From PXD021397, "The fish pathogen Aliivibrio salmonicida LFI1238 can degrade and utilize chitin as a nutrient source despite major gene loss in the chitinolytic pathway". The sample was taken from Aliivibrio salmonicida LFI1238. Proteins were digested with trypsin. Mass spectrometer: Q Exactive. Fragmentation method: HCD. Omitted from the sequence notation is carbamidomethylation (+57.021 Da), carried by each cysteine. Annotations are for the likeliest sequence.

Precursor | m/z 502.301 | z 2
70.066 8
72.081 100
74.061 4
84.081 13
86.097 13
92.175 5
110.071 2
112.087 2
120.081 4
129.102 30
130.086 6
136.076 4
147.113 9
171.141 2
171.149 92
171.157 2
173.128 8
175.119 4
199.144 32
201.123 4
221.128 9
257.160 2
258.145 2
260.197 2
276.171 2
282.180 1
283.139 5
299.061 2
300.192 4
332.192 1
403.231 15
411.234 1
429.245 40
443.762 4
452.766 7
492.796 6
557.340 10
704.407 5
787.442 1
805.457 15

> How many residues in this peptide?
It contains 9 residues.

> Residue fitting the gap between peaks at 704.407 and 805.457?
The residue matching the gap of 101.050 is threonine (T), residue mass 101.048.

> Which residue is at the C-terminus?
Lysine, symbol K.

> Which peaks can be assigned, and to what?
147.113 is y1 +K, 332.192 is y3 +GQ, 429.245 is y4 +P, 557.340 is y5 +K, 704.407 is y6 +F, 805.457 is y7 +T, 403.231 is y7^2, 452.766 is y8^2 +V, 199.144 is b2 +VV, 300.192 is b3 +T, 129.102 is y1-H2O, 130.086 is y1-NH3, 257.160 is y2-H2O, 258.145 is y2-NH3, 411.234 is y4-H2O, 787.442 is y7-H2O, 443.762 is y8-H2O^2, 282.180 is b3-H2O, 171.149 is a2, 173.128 is internal VT-CO, 201.123 is internal VT, 276.171 is internal FK, 283.139 is internal PGQ, 70.066 is imm. P, 72.081 is imm. V, 74.061 is imm. T, 84.081 is imm. K-NH3, 120.081 is imm. F

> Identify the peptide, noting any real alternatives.
VVTFKPGQK
Posterior probability: 99%

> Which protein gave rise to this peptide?
Integration host factor subunit alpha (ihfA, B6EN06), residues 78 to 86.

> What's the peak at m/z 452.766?
Peak at m/z 452.766, assigned y8^2: the last 8 residues (VTFKPGQK), charge 2+.

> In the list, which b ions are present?
b2 and b3.